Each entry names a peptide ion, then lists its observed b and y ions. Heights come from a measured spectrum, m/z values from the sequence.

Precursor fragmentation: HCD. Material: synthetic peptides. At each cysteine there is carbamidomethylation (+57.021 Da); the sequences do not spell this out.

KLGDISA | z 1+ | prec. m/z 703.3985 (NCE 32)
177.087,"12" "y2"
242.186,"11" "b2"
290.171,"9" "y3"
299.208,"18" "b3"
414.235,"100" "b4"
462.219,"5" "y5"
527.319,"94" "b5"
575.304,"11" "y6"
614.351,"32" "b6"

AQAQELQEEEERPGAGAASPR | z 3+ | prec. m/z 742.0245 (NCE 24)
200.103,"51" "b2"
271.140,"15" "b3"
392.209,"2" "y9(2+)"
399.199,"6" "b4"
470.260,"5" "y10(2+)"
528.241,"8" "b5"
534.781,"6" "y11(2+)"
558.299,"2" "y6"
599.302,"8" "y12(2+)"
641.325,"6" "b6"
663.823,"11" "y13(2+)"
721.331,"4" "b12(2+)"
728.345,"24" "y14(2+)"
769.384,"3" "b7"
783.411,"5" "y9"
792.374,"35" "y15(2+)"
848.916,"37" "y16(2+)"
898.427,"2" "b8"
913.437,"41" "y17(2+)"
977.467,"34" "y18(2+)"
1012.985,"100" "y19(2+)"

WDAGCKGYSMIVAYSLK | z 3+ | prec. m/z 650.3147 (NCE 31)
147.113,"20" "y1"
260.197,"11" "y2"
302.114,"26" "b2"
340.703,"2" "y6(2+)"
347.229,"25" "y3"
373.151,"2" "b3"
397.245,"1" "y7(2+)"
510.292,"25" "y4"
513.211,"2" "b9(2+)"
578.731,"2" "b10(2+)"
581.329,"62" "y5"
590.203,"2" "b5"
635.273,"1" "b11(2+)"
680.398,"100" "y6"
718.298,"2" "b6"
760.386,"7" "y13(2+)"
788.897,"19" "y14(2+)"
793.482,"39" "y7"
824.415,"55" "y15(2+)"
881.929,"50" "y16(2+)"
924.522,"15" "y8"
1011.554,"20" "y9"
1025.415,"9" "b9"
1156.455,"14" "b10"
1174.618,"6" "y10"
1231.639,"21" "y11"
1269.539,"4" "b11"
1359.734,"2" "y12"

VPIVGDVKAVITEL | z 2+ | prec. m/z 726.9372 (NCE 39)
132.102,"10" "y1"
197.128,"100" "b2"
261.145,"5" "y2"
310.213,"53" "b3"
362.192,"6" "y3"
404.750,"1" "b8(2+)"
409.281,"14" "b4"
440.269,"6" "b9(2+)"
466.302,"2" "b5"
475.276,"1" "y4"
581.329,"25" "b6"
680.398,"11" "b7"
773.477,"3" "y7"
808.493,"5" "b8"
872.545,"3" "y8"
879.530,"19" "b9"
978.598,"7" "b10"
1044.594,"3" "y10"
1091.682,"1" "b11"
1143.662,"4" "y11"
1256.746,"1" "y12"

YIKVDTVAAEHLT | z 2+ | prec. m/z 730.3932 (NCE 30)
120.066,"13" "y1"
233.150,"13" "y2"
277.155,"28" "b2"
370.208,"41" "y3"
405.250,"16" "b3"
499.251,"13" "y4"
504.318,"48" "b4"
570.288,"22" "y5"
592.320,"96" "y11(2+)"
614.322,"100" "b11(2+)"
619.345,"13" "b5"
641.325,"25" "y6"
670.864,"37" "b12(2+)"
740.394,"11" "y7"
841.441,"23" "y8"
956.468,"68" "y9"
1055.537,"54" "y10"
1090.578,"37" "b10"
1183.632,"40" "y11"

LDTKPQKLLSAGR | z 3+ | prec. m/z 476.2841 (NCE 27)
175.119,"4" "y1"
229.118,"30" "b2"
232.140,"2" "y2"
303.178,"9" "y3"
308.692,"4" "y6(2+)"
330.166,"4" "b3"
372.740,"4" "y7(2+)"
390.210,"68" "y4"
406.237,"4" "b7(2+)"
462.779,"21" "b8(2+)"
485.296,"92" "y9(2+)"
503.294,"72" "y5"
519.321,"9" "b9(2+)"
549.343,"15" "y10(2+)"
599.867,"70" "y11(2+)"
616.378,"30" "y6"
657.380,"100" "y12(2+)"
683.372,"4" "b6"
744.473,"9" "y7"
811.467,"13" "b7"
924.551,"6" "b8"
969.584,"15" "y9"